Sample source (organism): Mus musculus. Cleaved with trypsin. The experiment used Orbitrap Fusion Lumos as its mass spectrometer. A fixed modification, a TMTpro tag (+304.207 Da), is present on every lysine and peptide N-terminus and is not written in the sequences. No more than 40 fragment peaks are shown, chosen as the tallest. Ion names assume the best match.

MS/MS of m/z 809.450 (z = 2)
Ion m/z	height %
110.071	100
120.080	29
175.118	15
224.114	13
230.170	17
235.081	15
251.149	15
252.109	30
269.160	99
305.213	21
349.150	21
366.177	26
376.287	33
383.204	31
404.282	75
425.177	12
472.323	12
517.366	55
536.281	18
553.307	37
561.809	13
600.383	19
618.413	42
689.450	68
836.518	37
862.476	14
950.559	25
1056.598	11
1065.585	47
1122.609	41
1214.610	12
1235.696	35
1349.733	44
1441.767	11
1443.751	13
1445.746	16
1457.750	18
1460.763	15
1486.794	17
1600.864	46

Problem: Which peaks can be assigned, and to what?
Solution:
mz,ion
110.071,Imm-H
269.160,y2
404.282,b1
689.450,b4
517.366,b2
1065.585,b7
1349.733,b10
618.413,b3
1122.609,b8
553.307,y5
836.518,b5
1235.696,b9
376.287,a1
383.204,y3
252.109,int. NH
120.080,Imm-F
366.177,y3-NH3
950.559,b6
305.213,whole tag
536.281,y5-NH3
1486.794,b11
251.149,y2-H2O
224.114,int. NH-CO
1214.610,y11

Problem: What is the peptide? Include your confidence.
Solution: {"VITAFNDGLNHL": 0.99}

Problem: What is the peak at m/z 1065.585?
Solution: That peak, m/z 1065.585, is b7: the first 7 residues (VITAFND), charge 1+.

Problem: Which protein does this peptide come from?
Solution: Hemoglobin subunit beta-1 (Hbb-b1, P02088), residues 68 to 79 (other genes whose proteins hold it: 2).